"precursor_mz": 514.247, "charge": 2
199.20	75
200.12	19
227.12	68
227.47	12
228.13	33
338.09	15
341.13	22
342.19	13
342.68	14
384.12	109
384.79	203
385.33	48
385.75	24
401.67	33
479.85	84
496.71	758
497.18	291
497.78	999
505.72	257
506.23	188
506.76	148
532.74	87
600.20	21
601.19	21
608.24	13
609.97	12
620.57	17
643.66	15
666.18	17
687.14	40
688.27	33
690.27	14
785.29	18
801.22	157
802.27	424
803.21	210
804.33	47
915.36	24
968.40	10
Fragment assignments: {"338.09": "y2 +YR", "600.20": "y4 +DM[+15.9949]", "687.14": "y5 +S", "801.22": "y6 +N", "227.12": "b2 +II", "341.13": "b3 +N", "690.27": "b6 +SDM[+15.9949]", "199.20": "a2", "506.23": "precursor-NH3++"}
Peptide: IINSDM[+15.9949]YR
Estimated probability: 90%
Close rivals: none found
Mods: oxidation on M6
Chemical formula: C43H70N12O15S
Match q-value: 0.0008
Protein: General transcription and DNA repair factor IIH subunit TFB4 (TFB4, Q12004)
Protein positions: 109-116
Species: Saccharomyces cerevisiae
Precursor neutral mass: 1026.479 Da
Order taken from the database: D5-M6, Y7-R8

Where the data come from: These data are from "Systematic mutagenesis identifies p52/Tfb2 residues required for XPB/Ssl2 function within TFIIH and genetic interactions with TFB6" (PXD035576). The sample was sourced from Saccharomyces cerevisiae. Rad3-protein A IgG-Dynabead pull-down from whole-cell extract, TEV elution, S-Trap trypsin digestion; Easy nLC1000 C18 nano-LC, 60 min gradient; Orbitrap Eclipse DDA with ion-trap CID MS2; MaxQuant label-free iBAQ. Protein digestion was performed with trypsin. Instrument of acquisition: Orbitrap Eclipse. Fragments were measured at unit resolution, so match them within 0.5 m/z.